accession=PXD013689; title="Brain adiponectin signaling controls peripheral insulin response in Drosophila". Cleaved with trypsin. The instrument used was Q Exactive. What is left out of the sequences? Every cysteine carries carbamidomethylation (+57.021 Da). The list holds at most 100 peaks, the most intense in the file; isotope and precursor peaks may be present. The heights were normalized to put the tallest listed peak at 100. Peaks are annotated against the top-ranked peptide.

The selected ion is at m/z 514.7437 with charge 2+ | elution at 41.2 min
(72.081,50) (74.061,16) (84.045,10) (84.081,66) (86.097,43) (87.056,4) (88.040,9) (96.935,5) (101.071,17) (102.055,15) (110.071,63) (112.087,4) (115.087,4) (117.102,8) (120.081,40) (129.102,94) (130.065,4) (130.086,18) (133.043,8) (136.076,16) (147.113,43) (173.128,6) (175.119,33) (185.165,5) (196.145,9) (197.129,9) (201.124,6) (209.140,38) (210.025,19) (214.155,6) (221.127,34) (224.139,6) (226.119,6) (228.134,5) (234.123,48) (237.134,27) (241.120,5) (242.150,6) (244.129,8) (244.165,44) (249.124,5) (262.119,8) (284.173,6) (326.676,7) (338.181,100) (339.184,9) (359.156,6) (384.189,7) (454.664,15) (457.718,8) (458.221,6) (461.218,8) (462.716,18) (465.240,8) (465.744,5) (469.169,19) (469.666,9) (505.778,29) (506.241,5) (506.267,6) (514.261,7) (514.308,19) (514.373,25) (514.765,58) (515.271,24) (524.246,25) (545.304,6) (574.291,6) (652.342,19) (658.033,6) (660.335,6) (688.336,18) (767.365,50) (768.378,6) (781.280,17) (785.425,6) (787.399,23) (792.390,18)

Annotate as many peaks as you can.
338.18 y2, 84.08 immonium K-NH3, 767.37 y6, 234.12 a2, 120.08 immonium F, 175.12 y1, 524.25 y4, 652.34 y5, 136.08 immonium Y, 88.04 immonium D, 339.18 y2 13C, 457.72 y7(2+), 262.12 b2, 384.19 y6(2+), 326.68 y5(2+), 458.22 y7(2+) 13C, 506.24 y4-H2O, 87.06 a1, 112.09 immonium R-NH3

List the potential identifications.
NFDKADYR (confident, 99%)

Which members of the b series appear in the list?
b2.

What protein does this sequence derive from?
transketolase (Tkt, Q9VHN7), residues 140 to 147.

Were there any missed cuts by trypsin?
1 in total, after K4.